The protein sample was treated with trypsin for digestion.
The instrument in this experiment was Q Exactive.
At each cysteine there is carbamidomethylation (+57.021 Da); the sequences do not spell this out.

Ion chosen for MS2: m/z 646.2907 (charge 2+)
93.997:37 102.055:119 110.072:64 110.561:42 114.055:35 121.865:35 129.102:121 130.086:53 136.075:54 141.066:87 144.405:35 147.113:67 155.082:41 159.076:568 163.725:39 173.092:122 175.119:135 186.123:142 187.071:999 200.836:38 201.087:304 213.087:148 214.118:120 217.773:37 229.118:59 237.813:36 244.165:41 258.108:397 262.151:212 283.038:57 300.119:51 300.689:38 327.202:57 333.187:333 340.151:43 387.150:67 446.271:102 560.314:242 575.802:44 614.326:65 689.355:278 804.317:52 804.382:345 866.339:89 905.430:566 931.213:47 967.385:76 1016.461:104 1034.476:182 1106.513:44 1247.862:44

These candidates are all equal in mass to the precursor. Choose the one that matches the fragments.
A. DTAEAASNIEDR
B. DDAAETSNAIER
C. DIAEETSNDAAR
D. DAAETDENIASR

D

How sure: 99%
What each peak is:
187.071: b2
159.076: a2
905.430: y8
258.108: b3
804.382: y7
333.187: y3
201.087: int. AE
689.355: y6
560.314: y5
262.151: y2
1034.476: y9
175.119: y1
173.092: int. AE-CO
102.055: E immonium
1016.461: y9-H2O
446.271: y4
387.150: b4